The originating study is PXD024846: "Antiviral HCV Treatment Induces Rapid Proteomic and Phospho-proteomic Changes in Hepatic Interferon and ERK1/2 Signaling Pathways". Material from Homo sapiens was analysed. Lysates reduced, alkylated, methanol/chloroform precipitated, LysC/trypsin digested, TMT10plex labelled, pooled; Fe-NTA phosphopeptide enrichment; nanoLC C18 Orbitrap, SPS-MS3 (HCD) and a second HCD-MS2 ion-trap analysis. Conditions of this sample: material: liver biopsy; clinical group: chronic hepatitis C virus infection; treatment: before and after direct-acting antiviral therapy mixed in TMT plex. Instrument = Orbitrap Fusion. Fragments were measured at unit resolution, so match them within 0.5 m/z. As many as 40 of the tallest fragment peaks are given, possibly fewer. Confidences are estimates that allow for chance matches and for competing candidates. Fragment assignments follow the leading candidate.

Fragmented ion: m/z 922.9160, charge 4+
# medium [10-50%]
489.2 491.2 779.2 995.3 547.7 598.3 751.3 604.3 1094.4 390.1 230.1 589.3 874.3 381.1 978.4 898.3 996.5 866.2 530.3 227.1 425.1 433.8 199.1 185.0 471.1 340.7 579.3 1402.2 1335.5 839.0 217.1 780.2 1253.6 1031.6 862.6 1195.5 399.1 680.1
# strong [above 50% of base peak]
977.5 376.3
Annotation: -
Top candidate: unassigned